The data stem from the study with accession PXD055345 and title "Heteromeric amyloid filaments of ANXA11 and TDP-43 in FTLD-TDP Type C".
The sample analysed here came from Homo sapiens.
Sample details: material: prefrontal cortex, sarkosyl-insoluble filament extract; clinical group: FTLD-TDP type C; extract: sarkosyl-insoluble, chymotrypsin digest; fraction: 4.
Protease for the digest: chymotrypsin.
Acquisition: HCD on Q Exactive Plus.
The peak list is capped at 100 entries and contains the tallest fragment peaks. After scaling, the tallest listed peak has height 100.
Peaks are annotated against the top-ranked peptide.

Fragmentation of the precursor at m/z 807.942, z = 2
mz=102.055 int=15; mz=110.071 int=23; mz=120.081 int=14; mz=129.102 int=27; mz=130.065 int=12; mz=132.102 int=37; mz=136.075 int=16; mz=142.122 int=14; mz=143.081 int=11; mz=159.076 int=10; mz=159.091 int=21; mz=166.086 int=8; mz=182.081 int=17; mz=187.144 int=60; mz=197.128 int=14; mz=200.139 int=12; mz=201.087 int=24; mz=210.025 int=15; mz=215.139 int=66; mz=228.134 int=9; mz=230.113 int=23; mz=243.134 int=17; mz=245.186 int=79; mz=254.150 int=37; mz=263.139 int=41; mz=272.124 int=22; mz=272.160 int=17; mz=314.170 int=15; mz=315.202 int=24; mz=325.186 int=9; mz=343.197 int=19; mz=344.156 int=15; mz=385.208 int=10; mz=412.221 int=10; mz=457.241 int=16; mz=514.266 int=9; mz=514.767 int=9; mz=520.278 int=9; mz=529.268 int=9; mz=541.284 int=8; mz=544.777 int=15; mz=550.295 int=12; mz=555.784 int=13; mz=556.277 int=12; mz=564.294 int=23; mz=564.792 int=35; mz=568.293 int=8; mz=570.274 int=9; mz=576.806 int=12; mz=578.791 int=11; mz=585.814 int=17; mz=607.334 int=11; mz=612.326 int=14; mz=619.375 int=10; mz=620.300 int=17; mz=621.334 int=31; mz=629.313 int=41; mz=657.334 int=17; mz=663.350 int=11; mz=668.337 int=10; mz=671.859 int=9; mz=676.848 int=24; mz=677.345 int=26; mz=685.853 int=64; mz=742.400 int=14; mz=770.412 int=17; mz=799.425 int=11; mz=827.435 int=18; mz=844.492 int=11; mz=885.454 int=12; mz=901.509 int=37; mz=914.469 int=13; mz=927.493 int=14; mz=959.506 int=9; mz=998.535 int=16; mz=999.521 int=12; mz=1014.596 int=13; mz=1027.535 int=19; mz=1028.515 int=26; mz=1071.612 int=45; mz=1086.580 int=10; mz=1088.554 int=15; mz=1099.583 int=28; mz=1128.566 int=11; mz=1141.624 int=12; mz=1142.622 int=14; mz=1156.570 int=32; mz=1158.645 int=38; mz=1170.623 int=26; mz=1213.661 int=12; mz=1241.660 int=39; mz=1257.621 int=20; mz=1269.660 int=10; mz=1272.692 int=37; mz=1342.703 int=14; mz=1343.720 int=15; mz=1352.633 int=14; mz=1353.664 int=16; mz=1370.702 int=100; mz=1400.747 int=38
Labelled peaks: {"132.102": "y1 +L", "245.186": "y2 +L", "844.492": "y8", "901.509": "y9 +G", "1014.596": "y10 +L", "1071.612": "y11 +G", "1158.645": "y12 +S", "1272.692": "y13 +N", "1343.720": "y14 +A", "1400.747": "y15 +G", "215.139": "b2 +IT", "272.160": "b3 +G", "343.197": "b4 +A", "457.241": "b5 +N", "927.493": "b10", "998.535": "b11 +A", "1099.583": "b12 +T", "550.295": "b12^2", "1170.623": "b13 +A", "585.814": "b13^2", "1241.660": "b14 +A", "621.334": "b14^2", "1370.702": "b15 +E", "685.853": "b15^2", "742.400": "b16^2 +L", "1141.624": "y12-NH3", "197.128": "b2-H2O", "254.150": "b3-H2O", "325.186": "b4-H2O", "576.806": "b13-H2O^2", "612.326": "b14-H2O^2", "1353.664": "b15-NH3", "676.848": "b15-H2O^2", "677.345": "b15-NH3^2", "187.144": "a2", "315.202": "a4", "1142.622": "a13", "1213.661": "a14", "1342.703": "a15", "799.425": "prec-NH3^2", "143.081": "int. AA", "159.076": "int. TG", "201.087": "int. AE", "228.134": "int. GLG", "230.113": "int. TGA", "243.134": "int. EL", "272.124": "int. AAE", "314.170": "int. AEL", "344.156": "int. TGAN", "385.208": "int. AAEL", "102.055": "Imm-E"}
Proposed peptide: ITGANSGLGRATAAELL, 99%
PTMs: none | Cleavages seen: 15 of 16 | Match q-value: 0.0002 | Species: Homo sapiens | Order not fixed by the main ion series: I1-T2